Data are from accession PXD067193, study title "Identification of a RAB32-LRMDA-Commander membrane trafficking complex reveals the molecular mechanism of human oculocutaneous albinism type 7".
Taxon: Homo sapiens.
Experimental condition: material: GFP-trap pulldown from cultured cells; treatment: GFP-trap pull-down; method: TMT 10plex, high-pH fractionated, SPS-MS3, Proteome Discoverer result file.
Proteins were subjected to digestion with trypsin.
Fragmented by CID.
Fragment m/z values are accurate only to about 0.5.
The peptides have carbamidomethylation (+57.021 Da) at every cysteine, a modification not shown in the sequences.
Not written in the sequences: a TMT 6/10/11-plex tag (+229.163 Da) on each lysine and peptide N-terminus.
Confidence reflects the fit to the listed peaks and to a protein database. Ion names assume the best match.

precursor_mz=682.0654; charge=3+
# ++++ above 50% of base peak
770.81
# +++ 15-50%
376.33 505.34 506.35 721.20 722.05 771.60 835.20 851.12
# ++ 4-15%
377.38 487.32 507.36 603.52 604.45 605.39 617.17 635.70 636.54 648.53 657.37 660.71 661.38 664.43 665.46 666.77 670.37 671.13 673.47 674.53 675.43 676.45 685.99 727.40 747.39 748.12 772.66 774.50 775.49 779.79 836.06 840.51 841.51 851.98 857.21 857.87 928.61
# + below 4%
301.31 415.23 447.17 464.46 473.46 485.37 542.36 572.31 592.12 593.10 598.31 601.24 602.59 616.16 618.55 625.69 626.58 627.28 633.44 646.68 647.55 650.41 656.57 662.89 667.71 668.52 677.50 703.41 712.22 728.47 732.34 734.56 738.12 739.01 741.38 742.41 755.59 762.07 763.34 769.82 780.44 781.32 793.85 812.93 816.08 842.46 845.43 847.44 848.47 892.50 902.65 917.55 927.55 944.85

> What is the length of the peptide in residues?
It has 15 residues.

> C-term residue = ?
Lysine (K)

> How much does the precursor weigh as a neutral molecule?
Result 2043.174 Da; calc: (m/z − 1.00728) × 3.

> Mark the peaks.
376.33 y1
505.34 y2
604.45 y3
675.43 y4
774.50 y5
902.65 y6
301.31 b1
542.36 b3
727.40 b5
840.51 b6
927.55 b7
635.70 b10^2
721.20 b12^2
770.81 b13^2
835.20 b14^2
377.38 y1 13C
506.35 y2 13C
728.47 b5 13C
775.49 y5 13C

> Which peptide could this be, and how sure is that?
ALQGQISSQQVAVEK - high